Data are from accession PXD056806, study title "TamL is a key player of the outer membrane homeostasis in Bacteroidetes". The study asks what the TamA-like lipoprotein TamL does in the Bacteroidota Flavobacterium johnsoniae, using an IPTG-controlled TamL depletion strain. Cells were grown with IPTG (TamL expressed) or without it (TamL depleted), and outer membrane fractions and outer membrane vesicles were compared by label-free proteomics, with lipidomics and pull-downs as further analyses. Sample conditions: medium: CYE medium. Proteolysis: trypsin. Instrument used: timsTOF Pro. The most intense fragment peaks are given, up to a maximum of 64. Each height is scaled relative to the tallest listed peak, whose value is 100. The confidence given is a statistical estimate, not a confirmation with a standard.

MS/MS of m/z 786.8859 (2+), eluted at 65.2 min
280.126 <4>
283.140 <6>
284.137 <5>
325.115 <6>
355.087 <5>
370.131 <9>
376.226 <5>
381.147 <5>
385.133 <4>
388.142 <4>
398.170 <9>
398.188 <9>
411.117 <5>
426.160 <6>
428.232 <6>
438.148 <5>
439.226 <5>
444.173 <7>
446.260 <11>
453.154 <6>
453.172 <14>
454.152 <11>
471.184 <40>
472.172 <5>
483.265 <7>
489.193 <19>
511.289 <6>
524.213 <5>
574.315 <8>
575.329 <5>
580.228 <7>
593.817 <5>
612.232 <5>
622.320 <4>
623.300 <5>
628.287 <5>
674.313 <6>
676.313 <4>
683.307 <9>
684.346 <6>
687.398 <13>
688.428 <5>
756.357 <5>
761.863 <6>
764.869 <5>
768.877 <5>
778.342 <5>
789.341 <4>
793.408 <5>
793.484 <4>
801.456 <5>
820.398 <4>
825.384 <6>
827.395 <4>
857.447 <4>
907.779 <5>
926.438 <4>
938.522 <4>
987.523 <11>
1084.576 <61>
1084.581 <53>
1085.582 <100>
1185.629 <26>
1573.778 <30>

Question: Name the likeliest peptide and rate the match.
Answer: NGDTTPWNIQADLK
Conf.: 99%
Runners-up: none

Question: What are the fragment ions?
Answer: 1084.58 y9; 471.18 b5-H2O; 1185.63 y10; 489.19 b5; 687.40 y6; 446.26 y4; 987.52 y8; 370.13 b4-H2O; 574.32 y5; 801.46 y7; 472.17 b5-NH3; 388.14 b4

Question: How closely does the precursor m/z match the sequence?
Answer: Calculated m/z 786.8863 implies an error of -0.5 ppm.